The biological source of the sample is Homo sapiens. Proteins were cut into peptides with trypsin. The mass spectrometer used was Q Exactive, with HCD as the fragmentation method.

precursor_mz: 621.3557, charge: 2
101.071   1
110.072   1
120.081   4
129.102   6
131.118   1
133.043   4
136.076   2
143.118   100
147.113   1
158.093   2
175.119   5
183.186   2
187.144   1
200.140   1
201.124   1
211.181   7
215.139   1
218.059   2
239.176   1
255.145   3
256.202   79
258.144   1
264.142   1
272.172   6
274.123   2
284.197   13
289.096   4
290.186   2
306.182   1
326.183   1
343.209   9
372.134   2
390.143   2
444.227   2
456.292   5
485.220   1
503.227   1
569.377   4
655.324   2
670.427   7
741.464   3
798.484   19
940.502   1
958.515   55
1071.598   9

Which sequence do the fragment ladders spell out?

The precursor m/z of 621.3557 at charge 2+ translates to a neutral mass of 1240.697 Da.

y series | from C-terminus | start H2O + H+ (19.018):
y1 175.119: +156.101 = R
y2 272.172: +97.053 = P
y3 343.209: +71.037 = A
y4 456.292: +113.083 = L/I
y5 569.377: +113.085 = L/I
y6 670.427: +101.050 = T
y7 741.464: +71.037 = A
y8 798.484: +57.020 = G
y9 958.515: +160.031 = C(+57.02)
y10 1071.598: +113.083 = L/I
Spacing between the final y ion and MH+: 170.11 = L/I with the terminal +57.02

b-ion ladder, read starting at the N-terminus, from a single proton (1.007):
b(n) 284.197: +283.190 = unidentified residues
b(n) 444.227: +160.030 = C(+57.02)

Peptide match (cam)-LLC(cam)GATLIAPR; calc. mass 1240.696 Da. These steps cannot tell L from I.

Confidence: 0.85
Fragment matches: [(175.119, "y1"), (272.172, "y2"), (343.209, "y3"), (456.292, "y4"), (569.377, "y5"), (670.427, "y6"), (741.464, "y7"), (798.484, "y8"), (958.515, "y9"), (1071.598, "y10"), (284.197, "b2"), (444.227, "b3"), (158.093, "y1-NH3"), (255.145, "y2-NH3"), (326.183, "y3-NH3"), (940.502, "y9-H2O"), (655.324, "b6-H2O"), (143.118, "a1"), (256.202, "a2"), (187.144, "int(TL-CO)"), (215.139, "int(TL)"), (218.059, "int(C(cam)G)"), (274.123, "int(LC(cam))"), (289.096, "int(C(cam)GA)"), (390.143, "int(C(cam)GAT)"), (133.043, "imm. C(cam)")]